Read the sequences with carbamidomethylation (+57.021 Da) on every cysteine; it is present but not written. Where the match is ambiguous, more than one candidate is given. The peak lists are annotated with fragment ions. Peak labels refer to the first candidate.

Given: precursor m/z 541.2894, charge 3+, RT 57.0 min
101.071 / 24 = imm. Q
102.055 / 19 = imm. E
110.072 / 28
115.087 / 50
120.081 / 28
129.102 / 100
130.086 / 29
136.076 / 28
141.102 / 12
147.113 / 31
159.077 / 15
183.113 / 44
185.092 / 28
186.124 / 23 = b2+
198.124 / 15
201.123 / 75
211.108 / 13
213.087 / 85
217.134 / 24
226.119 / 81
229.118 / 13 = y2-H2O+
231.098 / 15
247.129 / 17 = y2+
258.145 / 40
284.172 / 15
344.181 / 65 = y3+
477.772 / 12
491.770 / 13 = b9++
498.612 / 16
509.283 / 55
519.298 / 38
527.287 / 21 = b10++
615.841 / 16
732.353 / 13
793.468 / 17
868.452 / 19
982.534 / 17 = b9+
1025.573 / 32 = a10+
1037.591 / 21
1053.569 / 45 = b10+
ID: GKPRAEETLAPQPDL
Probability: 0.90
Other possibilities: none found
Monoisotopic mass: 1620.8471 Da; Precursor mass error: -0.5 ppm; Cleavages seen: 5 of 14; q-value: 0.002; Source protein: cGMP-inhibited 3',5'-cyclic phosphodiesterase 3A (Pde3a, Q9Z0X4); Location: 1127-1141; Species: Mus musculus; Measured neutral mass: 1620.846 Da; Order not shown by the fragments: G1-K2, P3-L9, P11-Q12, D14-L15

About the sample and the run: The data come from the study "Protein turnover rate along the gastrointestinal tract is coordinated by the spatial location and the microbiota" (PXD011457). The biological source of the sample is Mus musculus. Sample details: fraction: SAX fraction pH 11. Peptides were generated by digestion with trypsin. Fragmented by HCD.